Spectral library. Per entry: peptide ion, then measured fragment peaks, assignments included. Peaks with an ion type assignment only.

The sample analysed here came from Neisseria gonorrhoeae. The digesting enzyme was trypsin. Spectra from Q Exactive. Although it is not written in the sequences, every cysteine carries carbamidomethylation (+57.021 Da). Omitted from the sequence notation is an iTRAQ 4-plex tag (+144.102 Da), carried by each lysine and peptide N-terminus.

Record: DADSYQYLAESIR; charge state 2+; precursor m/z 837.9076
136.076 7 = imm(Y)
145.109 4 = cleaved tag
158.093 4 = y1-17
173.129 3 = SI-28 internal
175.119 16 = y1
201.123 2 = SI internal
260.136 27 = b1
271.175 3 = y2-17
288.203 4 = y2
292.129 5 = YQ internal
303.178 4 = a2
331.173 9 = b2
358.208 3 = y3-17
375.235 15 = y3
379.161 3 = SYQ internal
446.201 53 = b3
455.192 2 = YQY internal
487.246 2 = y4-17
504.280 5 = y4
515.222 12 = b4-18
533.233 21 = b4
575.314 14 = y5
668.302 7 = a5
678.286 11 = b5-18
688.397 16 = y6
696.295 11 = b5
796.360 4 = a6
824.354 30 = b6
851.462 30 = y7
959.422 4 = a7
962.502 10 = y8-17
979.521 31 = y8
987.417 15 = b7
1100.493 6 = b8
1142.586 26 = y9
1171.531 3 = b9
1229.618 67 = y10
1344.646 18 = y11
1415.683 35 = y12
1674.806 100 = prec
How sure: near certain